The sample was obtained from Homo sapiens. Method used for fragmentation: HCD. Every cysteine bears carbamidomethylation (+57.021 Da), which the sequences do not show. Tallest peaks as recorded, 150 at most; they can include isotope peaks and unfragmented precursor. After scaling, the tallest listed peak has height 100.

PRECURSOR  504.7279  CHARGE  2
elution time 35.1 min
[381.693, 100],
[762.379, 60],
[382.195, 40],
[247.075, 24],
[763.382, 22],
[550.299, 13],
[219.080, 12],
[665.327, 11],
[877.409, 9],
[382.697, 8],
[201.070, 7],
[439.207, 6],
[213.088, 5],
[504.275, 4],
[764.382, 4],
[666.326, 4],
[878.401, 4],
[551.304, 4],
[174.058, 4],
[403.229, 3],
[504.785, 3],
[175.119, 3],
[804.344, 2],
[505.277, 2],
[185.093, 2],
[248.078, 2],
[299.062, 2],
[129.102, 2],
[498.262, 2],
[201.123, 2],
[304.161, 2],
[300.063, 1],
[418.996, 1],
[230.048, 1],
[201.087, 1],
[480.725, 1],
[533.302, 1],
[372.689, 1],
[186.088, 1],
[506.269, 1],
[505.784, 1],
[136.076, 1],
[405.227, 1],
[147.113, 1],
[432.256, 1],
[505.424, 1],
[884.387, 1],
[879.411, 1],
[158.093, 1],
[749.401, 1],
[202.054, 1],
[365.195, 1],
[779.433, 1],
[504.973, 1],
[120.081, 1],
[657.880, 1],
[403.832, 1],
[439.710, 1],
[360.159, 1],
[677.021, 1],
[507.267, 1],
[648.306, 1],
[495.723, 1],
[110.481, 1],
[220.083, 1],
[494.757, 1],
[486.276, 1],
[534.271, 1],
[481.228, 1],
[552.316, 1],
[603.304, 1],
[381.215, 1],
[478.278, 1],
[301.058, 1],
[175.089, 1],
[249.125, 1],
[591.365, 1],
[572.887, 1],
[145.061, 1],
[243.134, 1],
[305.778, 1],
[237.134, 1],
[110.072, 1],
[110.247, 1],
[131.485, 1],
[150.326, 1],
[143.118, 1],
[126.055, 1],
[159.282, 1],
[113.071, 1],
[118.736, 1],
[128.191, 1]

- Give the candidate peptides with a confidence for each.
  MDPDFVER
Conf.: 99%
Lower-ranked matches: none close

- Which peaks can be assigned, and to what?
  imm F (120.08), y1-NH3 (158.09), y1 (175.12), internal DP-CO (185.09), internal DP (213.09), a2 (219.08), a2 isotope (220.08), b2 (247.08), b2 isotope (248.08), y2 (304.16), internal PDF (360.16), y6-H2O++ (372.69), y6++ (381.69), y6++ isotope (382.20), y6++ 2nd isotope (382.70), y3 (403.23), y7++ (439.21), y7++ isotope (439.71), prec-H2O++ (495.72), y4 (550.30), y4 isotope (551.30), y5-NH3 (648.31), y5 (665.33), y5 isotope (666.33), y6 (762.38), y6 isotope (763.38), y6 2nd isotope (764.38), y7 (877.41)

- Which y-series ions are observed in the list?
  y1, y2, y3, y4, y5, y6 and y7.

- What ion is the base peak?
  The peak at m/z 381.693 is assigned to y6++, which represents the last 6 residues (PDFVER), charge 2+.